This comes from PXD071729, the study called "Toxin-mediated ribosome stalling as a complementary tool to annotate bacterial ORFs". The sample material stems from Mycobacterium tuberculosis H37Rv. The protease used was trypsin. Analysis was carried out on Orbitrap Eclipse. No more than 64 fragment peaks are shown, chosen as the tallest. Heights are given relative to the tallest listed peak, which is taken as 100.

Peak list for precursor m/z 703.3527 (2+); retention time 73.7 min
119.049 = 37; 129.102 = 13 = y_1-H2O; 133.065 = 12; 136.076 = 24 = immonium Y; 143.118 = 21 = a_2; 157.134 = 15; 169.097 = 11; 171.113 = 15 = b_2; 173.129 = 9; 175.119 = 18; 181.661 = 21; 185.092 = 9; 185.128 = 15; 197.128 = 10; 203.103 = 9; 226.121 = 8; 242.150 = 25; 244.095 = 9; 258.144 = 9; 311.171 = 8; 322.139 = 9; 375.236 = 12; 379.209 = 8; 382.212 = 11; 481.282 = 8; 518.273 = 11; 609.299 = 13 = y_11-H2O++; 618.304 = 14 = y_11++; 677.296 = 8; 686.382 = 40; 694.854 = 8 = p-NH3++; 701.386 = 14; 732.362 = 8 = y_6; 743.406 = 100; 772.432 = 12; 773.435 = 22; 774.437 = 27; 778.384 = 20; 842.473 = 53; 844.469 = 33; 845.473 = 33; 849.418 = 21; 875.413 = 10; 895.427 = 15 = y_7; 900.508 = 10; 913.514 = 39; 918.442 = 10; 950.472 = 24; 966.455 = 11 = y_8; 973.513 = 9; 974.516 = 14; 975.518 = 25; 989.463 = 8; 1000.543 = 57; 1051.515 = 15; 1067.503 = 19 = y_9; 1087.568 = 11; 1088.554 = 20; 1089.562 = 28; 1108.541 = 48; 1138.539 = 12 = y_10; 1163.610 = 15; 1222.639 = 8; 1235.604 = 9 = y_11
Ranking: {"VAPATAYTYFSSK": 0.90}
Formula: C66H96N14O20
Protein: Uncharacterized HTH-type transcriptional regulator Rv0767c (Rv0767c, P9WMD7)
Protein positions: 62-74
Taxon: Mycobacterium tuberculosis
Precursor neutral mass: 1404.691 Da
Order not shown by the fragments: V1-A2, T8-K13